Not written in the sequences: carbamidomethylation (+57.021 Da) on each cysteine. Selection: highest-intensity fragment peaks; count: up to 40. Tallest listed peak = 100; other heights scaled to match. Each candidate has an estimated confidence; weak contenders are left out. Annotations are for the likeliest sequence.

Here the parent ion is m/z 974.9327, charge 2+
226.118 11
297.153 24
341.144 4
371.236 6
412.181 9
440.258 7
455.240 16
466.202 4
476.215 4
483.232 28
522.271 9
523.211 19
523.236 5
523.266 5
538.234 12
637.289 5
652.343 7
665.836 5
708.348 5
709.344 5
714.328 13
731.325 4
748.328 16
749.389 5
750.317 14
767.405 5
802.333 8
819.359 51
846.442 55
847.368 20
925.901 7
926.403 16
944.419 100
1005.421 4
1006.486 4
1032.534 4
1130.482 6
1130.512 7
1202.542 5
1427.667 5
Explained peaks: 944.419 [y(8)], 846.442 [y(8)-H3PO4], 819.359 [b(8)], 483.232 [int. PQAW], 297.153 [int. PQA], 847.368 [y(7)], 523.211 [b(5)], 748.328 [b(7)], 926.403 [y(8)-H2O], 750.317 [y(6)], 538.234 [y(4)], 226.118 [int. PQ], 412.181 [int. ADPQ], 802.333 [b(8)-NH3], 1130.512 [y(9)], 440.258 [y(4)-H3PO4], 652.343 [y(6)-H3PO4], 371.236 [y(3)], 749.389 [y(7)-H3PO4], 708.348 [int. PQPQAW], 341.144 [int. DPQ], 1032.534 [y(9)-H3PO4]
Suggested sequence: (-17.03)-QADPQPQAWPPPDS(+79.97)PVR
Match probability: 99%
PTMs: cyclisation to pyroglutamate on the N-terminus and phosphorylation on S14
Calculated mass: 1947.8516 Da
Precursor error: -0.4 ppm
Backbone bonds with an ion: 8 of 16
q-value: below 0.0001
Protein's organism: Homo sapiens
Observed mass: 1947.851 Da
Stretches of unproven order: Q1-Q5, P6-Q7, P12-D13, P15-R17

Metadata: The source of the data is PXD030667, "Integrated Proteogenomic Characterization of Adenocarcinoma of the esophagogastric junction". Sample species: Homo sapiens. Proteolysis was carried out with trypsin. The mass spectrometer was autoflex.